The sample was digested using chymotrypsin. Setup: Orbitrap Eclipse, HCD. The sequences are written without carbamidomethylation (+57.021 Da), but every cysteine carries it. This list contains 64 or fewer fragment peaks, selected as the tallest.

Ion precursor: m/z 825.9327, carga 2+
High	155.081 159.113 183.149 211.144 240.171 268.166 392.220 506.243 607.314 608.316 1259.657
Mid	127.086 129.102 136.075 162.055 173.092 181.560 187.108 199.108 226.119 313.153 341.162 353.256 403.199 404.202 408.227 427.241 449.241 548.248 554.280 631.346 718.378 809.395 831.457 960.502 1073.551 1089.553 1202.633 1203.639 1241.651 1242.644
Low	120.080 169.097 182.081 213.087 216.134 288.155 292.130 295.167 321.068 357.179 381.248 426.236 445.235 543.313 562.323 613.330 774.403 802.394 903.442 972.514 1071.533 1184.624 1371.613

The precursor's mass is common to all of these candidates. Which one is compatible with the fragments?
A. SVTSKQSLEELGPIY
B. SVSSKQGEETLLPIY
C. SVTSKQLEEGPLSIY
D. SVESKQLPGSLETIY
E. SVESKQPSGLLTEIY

The answer is A.

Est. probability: 0.99
Interpreted peaks:
182.08 y(1)
295.17 y(2)
392.22 y(3)
449.24 y(4)
562.32 y(5)
187.11 b(2)
288.16 b(3)
631.35 b(6)
718.38 b(7)
831.46 b(8)
960.50 b(9)
1089.55 b(10)
1202.63 b(11)
1259.66 b(12)
802.39 y(7)-H2O
169.10 b(2)-H2O
357.18 b(4)-H2O
613.33 b(6)-H2O
1071.53 b(10)-H2O
1184.62 b(11)-H2O
1241.65 b(12)-H2O
1242.64 b(12)-NH3
159.11 a(2)
268.17 int. LGP
381.25 int. LGPI
136.08 imm(Y)
1203.64 b(11) M+1